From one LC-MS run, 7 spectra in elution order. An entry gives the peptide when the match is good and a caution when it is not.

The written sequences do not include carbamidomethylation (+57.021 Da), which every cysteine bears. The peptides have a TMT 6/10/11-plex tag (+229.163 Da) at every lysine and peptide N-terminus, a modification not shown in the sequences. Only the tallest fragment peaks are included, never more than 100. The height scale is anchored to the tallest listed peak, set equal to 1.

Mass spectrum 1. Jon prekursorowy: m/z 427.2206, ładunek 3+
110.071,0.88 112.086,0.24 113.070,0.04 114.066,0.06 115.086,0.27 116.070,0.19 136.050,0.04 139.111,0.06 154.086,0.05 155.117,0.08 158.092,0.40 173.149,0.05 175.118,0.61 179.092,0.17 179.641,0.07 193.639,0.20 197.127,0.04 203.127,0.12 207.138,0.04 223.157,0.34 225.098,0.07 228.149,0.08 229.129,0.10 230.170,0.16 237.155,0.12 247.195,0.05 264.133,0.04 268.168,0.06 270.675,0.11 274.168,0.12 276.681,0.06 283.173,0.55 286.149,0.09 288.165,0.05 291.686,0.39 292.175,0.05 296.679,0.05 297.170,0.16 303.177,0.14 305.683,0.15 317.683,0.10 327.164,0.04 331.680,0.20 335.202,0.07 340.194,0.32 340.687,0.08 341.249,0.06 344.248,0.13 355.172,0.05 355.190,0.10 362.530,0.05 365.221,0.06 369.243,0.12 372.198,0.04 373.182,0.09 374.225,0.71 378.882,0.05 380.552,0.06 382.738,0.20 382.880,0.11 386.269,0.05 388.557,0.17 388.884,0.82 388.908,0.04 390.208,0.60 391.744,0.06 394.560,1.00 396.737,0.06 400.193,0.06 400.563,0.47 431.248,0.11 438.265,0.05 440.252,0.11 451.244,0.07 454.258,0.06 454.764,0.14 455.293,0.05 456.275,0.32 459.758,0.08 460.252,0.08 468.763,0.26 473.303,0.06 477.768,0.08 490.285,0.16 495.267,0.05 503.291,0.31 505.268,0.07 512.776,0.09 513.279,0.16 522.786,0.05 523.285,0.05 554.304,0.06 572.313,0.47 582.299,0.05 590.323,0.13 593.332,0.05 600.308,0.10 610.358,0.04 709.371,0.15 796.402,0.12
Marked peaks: y1 = 175.118; y3 = 303.177; y4 = 390.208; y5 = 503.291; b1 = 386.269; b1(2+) = 193.639; b2 = 473.303; b2(2+) = 237.155; b3 = 610.358; b3(2+) = 305.683; y1-NH3 = 158.092; y2-NH3 = 229.129; y3-NH3 = 286.149; y4-H2O = 372.198; y4-NH3 = 373.182; y6-H3PO4 = 572.313; y7-H3PO4 = 709.371; y7-H3PO4(2+) = 355.190; y8-H3PO4 = 796.402; b2-H2O = 455.293; b2-NH3 = 456.275; b2-H2O(2+) = 228.149; b3-NH3 = 593.332; b3-H2O(2+) = 296.679; b3-NH3(2+) = 297.170; b4-H3PO4(2+) = 340.194; b5-H3PO4(2+) = 396.737; b6-H3PO4(2+) = 440.252; b7-H3PO4(2+) = 468.763; parent-H3PO4(3+) = 394.560; int(SH) = 225.098; immonium H = 110.071; immonium R-NH3 = 112.086; tag ion = 230.170
Match: RSHS(ph)LSGAR [confident, 99%]
Formula: C46[13C]4H88N18[15N]O18P; Monoisotopic mass: 1278.6397 Da; Error: +0.2 ppm; Share of listed intensity explained: 47%; Source protein: Transmembrane protein 184B (TMEM184B, Q9Y519); Location: 385-393

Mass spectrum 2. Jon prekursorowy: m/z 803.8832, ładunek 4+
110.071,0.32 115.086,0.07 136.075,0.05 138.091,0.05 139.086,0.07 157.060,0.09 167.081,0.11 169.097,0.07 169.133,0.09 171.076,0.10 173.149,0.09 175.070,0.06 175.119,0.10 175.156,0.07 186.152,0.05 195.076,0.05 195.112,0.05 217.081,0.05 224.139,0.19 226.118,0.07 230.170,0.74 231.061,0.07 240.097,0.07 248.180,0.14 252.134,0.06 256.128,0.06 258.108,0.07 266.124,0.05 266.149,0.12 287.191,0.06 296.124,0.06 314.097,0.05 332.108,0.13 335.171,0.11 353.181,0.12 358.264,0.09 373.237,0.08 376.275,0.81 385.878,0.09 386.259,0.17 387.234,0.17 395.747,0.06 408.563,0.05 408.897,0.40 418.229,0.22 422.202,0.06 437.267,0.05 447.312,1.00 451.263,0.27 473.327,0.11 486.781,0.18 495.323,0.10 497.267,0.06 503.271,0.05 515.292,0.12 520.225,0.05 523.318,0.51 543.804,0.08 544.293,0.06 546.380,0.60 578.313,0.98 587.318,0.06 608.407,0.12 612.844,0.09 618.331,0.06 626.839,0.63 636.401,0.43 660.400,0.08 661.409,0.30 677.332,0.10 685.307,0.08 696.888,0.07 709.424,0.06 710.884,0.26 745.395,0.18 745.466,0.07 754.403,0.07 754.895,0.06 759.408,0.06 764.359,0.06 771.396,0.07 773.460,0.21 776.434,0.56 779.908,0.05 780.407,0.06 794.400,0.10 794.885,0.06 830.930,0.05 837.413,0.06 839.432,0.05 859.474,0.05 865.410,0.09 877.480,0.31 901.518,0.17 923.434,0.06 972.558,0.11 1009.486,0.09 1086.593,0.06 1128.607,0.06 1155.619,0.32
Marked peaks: y1 = 376.275; y2 = 447.312; y3 = 546.380; y4 = 661.409; y5 = 776.434; y6 = 877.480; b1 = 287.191; b2 = 386.259; b3 = 523.318; b4 = 636.401; b5 = 773.460; b5(2+) = 387.234; b6 = 901.518; b6(2+) = 451.263; b7 = 972.558; b7(2+) = 486.781; b8(2+) = 515.292; b9 = 1086.593; b9(2+) = 543.804; b10(2+) = 587.318; y5-NH3 = 759.408; y6-H2O = 859.474; b10-H2O = 1155.619; b10-H2O(2+) = 578.313; b11-H2O(2+) = 626.839; b13-H2O(2+) = 710.884; b14-H3PO4(2+) = 754.403; a2 = 358.264; a3 = 495.323; a4 = 608.407; a5 = 745.466; int(SS-H2O) = 157.060; int(PA) = 169.097; int(SS) = 175.070; int(PP) = 195.112; int(TN(deam)) = 217.081; int(N(deam)D) = 231.061; int(HQ) = 266.124; int(PPA) = 266.149; int(TN(deam)D-H2O) = 314.097; int(TN(deam)D) = 332.108; int(SPPA) = 353.181; immonium H = 110.071; tag ion = 230.170
Match: GVHIHQAGGSPPAS(ph)ST(ph)SSSSLTN(deam)DVAK isolated at M+1 [leaning, 70%]; or GVHIHQAGGS(ph)PPASS(ph)TSSSSLTNDVAK isolated at M+2 [doubtful, 10%]; or GVHIHQAGGS(ph)PPAS(ph)STSSSSLTNDVAK isolated at M+2 [doubtful, 10%]
Source protein: Regulatory-associated protein of mTOR (RPTOR, Q8N122); Location: 868-894

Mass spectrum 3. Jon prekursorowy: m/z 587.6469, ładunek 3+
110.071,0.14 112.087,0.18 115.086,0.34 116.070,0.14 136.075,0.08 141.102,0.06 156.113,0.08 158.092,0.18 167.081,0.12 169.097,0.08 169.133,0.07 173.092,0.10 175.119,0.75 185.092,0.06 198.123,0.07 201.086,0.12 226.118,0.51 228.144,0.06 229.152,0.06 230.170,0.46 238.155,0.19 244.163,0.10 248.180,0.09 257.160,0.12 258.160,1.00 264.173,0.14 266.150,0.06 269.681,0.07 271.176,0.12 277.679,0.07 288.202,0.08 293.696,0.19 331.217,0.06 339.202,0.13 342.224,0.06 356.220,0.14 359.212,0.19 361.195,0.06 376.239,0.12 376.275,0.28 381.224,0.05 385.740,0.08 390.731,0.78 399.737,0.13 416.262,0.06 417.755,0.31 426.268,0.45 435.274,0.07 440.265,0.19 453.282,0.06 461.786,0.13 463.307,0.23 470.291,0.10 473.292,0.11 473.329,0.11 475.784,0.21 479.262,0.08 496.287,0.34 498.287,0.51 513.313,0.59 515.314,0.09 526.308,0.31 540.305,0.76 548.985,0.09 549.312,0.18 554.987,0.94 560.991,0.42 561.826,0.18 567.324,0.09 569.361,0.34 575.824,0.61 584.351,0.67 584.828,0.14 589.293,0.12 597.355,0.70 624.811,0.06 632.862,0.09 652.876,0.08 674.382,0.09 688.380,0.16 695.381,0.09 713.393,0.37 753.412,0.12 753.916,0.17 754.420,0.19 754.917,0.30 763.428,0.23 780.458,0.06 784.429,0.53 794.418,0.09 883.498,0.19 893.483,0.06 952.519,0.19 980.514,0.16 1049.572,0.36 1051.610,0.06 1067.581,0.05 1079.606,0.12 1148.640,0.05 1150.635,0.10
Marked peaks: y1 = 175.119; y2 = 288.202; y3 = 416.262; y4 = 513.313; y4(2+) = 257.160; y5 = 584.351; y6 = 713.393; y7 = 784.429; y8 = 883.498; b1 = 359.212; b2 = 515.314; b2(2+) = 258.160; b4(2+) = 356.220; b8(2+) = 589.293; b9(2+) = 624.811; y1-NH3 = 158.092; y2-NH3 = 271.176; y4-NH3 = 496.287; y5-NH3 = 567.324; y6-H2O = 695.381; y9-H3PO4 = 952.519; y10-H3PO4 = 1049.572; y11-H3PO4 = 1148.640; y12-H3PO4(2+) = 652.876; b2-NH3 = 498.287; b3-NH3 = 597.355; b5-H3PO4 = 780.458; b5-H3PO4(2+) = 390.731; b6-H3PO4(2+) = 440.265; b7-H3PO4(2+) = 475.784; b8-H3PO4 = 1079.606; b8-H3PO4(2+) = 540.305; b9-H3PO4 = 1150.635; b9-H3PO4(2+) = 575.824; b11-H3PO4(2+) = 688.380; a1 = 331.217; parent-H3PO4(3+) = 554.987; int(AP-CO) = 141.102; int(AP) = 169.097; int(AE-CO) = 173.092; int(PQ-CO) = 198.123; int(AE) = 201.086; int(PQ) = 226.118; int(PQL) = 339.202; immonium R-NH3 = 112.087; tag ion = 230.170
Match: ERVPS(ph)VAEAPQLR [confident, 99%]
Formula: C70[13C]4H127N21[15N]O25P; Monoisotopic mass: 1759.9185 Da; Error: +0.2 ppm; Share of listed intensity explained: 63%; Source protein: KN motif and ankyrin repeat domain-containing protein 2 (KANK2, Q63ZY3); Location: 536-548

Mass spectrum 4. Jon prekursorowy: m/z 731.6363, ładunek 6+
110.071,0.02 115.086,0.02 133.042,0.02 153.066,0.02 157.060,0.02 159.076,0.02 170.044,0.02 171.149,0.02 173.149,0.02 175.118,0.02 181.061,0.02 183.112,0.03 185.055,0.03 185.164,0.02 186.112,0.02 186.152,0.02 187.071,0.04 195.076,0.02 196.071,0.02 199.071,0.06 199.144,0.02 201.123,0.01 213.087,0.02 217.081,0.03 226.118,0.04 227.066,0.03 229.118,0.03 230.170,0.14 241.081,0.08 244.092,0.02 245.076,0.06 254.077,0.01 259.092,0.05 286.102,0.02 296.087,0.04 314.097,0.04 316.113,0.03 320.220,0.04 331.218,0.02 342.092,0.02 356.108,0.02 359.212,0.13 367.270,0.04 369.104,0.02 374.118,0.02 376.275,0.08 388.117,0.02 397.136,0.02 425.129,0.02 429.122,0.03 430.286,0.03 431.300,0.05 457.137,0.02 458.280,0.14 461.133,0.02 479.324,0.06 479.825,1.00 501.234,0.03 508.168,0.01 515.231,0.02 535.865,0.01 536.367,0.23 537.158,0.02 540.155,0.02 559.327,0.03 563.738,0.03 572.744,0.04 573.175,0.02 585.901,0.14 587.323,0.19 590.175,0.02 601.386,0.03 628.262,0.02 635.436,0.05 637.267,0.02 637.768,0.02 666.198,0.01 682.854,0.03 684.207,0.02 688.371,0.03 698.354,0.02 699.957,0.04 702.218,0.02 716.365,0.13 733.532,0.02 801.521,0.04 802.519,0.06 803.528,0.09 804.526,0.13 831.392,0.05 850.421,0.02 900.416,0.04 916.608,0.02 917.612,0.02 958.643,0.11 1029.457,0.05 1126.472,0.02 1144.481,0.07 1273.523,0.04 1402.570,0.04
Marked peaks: y1 = 376.275; y2 = 733.532; y2(2+) = 367.270; y3(2+) = 431.300; y4 = 958.643; y4(2+) = 479.825; y4(3+) = 320.220; y5(2+) = 536.367; y6(2+) = 585.901; y7(2+) = 635.436; y8(2+) = 699.957; b1 = 359.212; b2 = 458.280; b3 = 587.323; b4 = 716.365; b5 = 831.392; b4-H2O = 698.354; b6-H3PO4 = 900.416; b7-H3PO4 = 1029.457; b8-H3PO4 = 1144.481; b9-H3PO4 = 1273.523; b10-H3PO4 = 1402.570; a1 = 331.218; a2 = 430.286; a3 = 559.327; a4 = 688.371; int(GE-CO) = 159.076; int(VV-CO) = 171.149; int(GE) = 187.071; int(VV) = 199.144; int(VE-CO) = 201.123; int(ED-CO) = 217.081; int(PQ) = 226.118; int(ED-H2O) = 227.066; int(VE) = 229.118; int(EE-H2O) = 241.081; int(ED) = 245.076; int(EE) = 259.092; int(GEE) = 316.113; int(EED-H2O) = 356.108; int(EED) = 374.118; tag ion = 230.170
Match: EVEEDS(ph)EDEEM(ox)S(ph)EDEEDDS(ph)SGEEVVIPQKK [tentative, 40%]; or EVEEDS(ph)EDEEM(ox)S(ph)EDEEDDSS(ph)GEEVVIPQKK [doubtful, 30%]; or EVEEDS(ph)EDEEM(ox)SEDEEDDS(ph)S(ph)GEEVVIPQKK [doubtful, 25%]
Source protein: Nucleolin (NCL, P19338); Location: 23-52

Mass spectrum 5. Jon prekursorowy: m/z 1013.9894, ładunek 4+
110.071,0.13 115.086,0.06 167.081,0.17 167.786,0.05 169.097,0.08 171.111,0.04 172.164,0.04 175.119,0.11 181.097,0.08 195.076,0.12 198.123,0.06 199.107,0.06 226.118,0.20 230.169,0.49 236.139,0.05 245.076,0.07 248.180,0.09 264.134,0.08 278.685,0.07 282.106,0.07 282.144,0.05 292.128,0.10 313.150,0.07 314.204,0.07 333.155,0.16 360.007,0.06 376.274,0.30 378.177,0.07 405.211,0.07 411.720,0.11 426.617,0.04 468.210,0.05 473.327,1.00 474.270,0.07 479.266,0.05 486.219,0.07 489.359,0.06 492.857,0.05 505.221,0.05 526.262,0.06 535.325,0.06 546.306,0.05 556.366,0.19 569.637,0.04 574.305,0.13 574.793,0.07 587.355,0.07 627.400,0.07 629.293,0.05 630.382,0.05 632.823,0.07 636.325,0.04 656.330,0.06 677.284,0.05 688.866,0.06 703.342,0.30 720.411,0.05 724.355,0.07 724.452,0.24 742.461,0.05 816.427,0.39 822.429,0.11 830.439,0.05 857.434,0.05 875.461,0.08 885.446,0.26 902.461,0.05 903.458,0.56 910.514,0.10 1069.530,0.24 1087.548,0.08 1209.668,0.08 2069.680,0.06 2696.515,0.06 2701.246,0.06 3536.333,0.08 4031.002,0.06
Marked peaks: y1 = 376.274; y2 = 473.327; y5 = 822.429; y5(2+) = 411.720; b3 = 574.305; b4 = 703.342; b5 = 816.427; b6 = 903.458; y3-H3PO4 = 556.366; y3-H2O = 636.325; y3-H3PO4(2+) = 278.685; y4-H3PO4 = 627.400; y4-H3PO4(2+) = 314.204; y5-H3PO4 = 724.452; y7-H3PO4 = 910.514; y10-H3PO4 = 1209.668; b6-H2O = 885.446; b8-H3PO4 = 1069.530; a3 = 546.306; a6 = 875.461; int(PA) = 169.097; int(TP-CO) = 171.111; int(TP-H2O) = 181.097; int(PQ-CO) = 198.123; int(TP) = 199.107; int(PQ) = 226.118; int(PQS) = 313.150; int(PTTGE) = 486.219; int(PPLLN) = 535.325; tag ion = 230.169
Match: SQEELSPS(ph)PPLLNPSTPQSTESQPTTGEPAT(ph)PK isolated at M+2 [tentative, 45%]; or SQEELSPSPPLLNPST(ph)PQSTESQPTTGEPAT(ph)PK isolated at M+2 [doubtful, 15%]; or SQEELSPSPPLLNPSTPQSTES(ph)QPTTGEPAT(ph)PK isolated at M+2 [doubtful, 10%]; or SQEELSPSPPLLNPSTPQS(ph)TESQPTTGEPAT(ph)PK isolated at M+2 [doubtful, 5%]

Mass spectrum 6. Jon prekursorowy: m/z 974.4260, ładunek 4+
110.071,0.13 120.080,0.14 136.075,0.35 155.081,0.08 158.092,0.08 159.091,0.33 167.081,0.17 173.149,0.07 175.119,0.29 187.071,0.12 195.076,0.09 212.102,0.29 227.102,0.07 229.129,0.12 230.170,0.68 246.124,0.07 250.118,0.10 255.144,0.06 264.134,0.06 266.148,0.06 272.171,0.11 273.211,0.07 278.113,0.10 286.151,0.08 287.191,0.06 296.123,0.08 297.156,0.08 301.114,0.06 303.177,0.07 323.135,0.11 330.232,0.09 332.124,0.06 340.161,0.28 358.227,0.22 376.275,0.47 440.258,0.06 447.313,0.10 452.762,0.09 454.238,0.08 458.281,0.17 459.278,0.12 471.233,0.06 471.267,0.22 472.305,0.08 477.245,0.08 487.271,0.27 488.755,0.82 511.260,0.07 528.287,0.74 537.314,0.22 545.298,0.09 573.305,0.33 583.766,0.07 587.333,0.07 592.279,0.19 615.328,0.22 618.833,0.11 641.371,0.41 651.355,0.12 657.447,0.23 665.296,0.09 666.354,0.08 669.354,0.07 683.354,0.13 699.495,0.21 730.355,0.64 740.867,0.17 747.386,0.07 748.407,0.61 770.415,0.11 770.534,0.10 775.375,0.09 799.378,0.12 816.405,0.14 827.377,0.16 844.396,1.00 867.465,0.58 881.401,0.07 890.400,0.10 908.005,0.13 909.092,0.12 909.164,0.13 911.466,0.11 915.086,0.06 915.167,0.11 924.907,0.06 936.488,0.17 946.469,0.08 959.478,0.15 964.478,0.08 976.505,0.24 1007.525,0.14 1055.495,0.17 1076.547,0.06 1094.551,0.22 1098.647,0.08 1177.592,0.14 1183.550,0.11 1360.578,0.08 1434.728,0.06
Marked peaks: y1 = 175.119; y2 = 303.177; y4 = 471.267; y5 = 528.287; y6 = 641.371; y7 = 770.415; y8 = 867.465; b1 = 287.191; b2 = 358.227; b3 = 487.271; b4 = 615.328; b5 = 730.355; b6 = 844.396; b8 = 1055.495; b9 = 1183.550; y1-NH3 = 158.092; y2-NH3 = 286.151; y4-NH3 = 454.238; y5-NH3 = 511.260; y9-H3PO4 = 936.488; y10-H3PO4 = 1007.525; y11-H3PO4 = 1094.551; b6-NH3 = 827.377; a2 = 330.232; a3 = 459.278; a4 = 587.333; a6 = 816.405; int(GP) = 155.081; int(GE) = 187.071; int(NP) = 212.102; int(PE) = 227.102; int(NY-CO) = 250.118; int(NY) = 278.113; int(PAQ) = 297.156; int(GEN) = 301.114; int(PNQ) = 340.161; immonium Y = 136.075; immonium W = 159.091; tag ion = 230.170
Match: GAEQDNPNQYSWGENYAGSSGLM(ox)SAS(ph)PELGPAQR isolated at M+1 [confident, 99%]
Formula: C158[13C]4H243N45[15N]O62PS; Monoisotopic mass: 3892.6839 Da; Share of listed intensity explained: 52%; Source protein: 4'-phosphopantetheine phosphatase (PANK4, Q9NVE7); Location: 368-401

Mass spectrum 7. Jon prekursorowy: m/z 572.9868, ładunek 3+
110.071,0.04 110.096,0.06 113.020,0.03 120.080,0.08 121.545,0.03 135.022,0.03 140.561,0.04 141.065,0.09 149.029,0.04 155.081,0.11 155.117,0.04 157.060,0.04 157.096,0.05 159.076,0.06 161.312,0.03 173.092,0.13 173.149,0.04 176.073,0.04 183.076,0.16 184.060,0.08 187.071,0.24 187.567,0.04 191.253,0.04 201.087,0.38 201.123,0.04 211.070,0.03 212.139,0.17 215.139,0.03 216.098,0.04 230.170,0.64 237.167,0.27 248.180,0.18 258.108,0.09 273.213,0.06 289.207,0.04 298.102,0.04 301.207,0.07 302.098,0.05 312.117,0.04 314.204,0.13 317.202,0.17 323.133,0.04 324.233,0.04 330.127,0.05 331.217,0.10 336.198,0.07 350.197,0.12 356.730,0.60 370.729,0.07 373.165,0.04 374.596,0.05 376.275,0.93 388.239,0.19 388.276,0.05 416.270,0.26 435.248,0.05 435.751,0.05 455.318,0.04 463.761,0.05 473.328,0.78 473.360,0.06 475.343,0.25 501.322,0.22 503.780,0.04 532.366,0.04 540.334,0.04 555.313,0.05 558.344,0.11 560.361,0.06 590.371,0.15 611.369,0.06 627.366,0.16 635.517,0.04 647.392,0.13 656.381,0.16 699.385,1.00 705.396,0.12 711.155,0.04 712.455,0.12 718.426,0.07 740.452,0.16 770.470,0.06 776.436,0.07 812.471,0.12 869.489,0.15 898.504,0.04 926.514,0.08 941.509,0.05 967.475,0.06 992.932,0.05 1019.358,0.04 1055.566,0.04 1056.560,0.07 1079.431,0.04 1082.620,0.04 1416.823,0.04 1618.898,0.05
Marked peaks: y1 = 376.275; y2 = 475.343; y3 = 590.371; y4 = 705.396; y5 = 776.436; b1 = 317.202; b2 = 416.270; b5 = 699.385; b6 = 812.471; b7 = 941.509; a1 = 289.207; a2 = 388.276; int(ADD) = 302.098; int(DDV) = 330.127; tag ion = 230.170
Match: SVVS(-h2o)DLEADDVK [leaning, 80%]; or SVVSD(-h2o)LEADDVK [doubtful, 5%]
Source protein: DNA topoisomerase 2-alpha (TOP2A, P11388); Location: 1374-1385

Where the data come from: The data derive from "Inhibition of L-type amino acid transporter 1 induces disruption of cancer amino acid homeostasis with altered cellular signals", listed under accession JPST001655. Sample organism: Homo sapiens. Conditions of this sample: material: biliary tract cancer cells; strain: KKU-100; time: 15 min; extract: Fe(III)-IMAC phosphopeptide enrichment. Digestion: trypsin. The instrument was Q Exactive.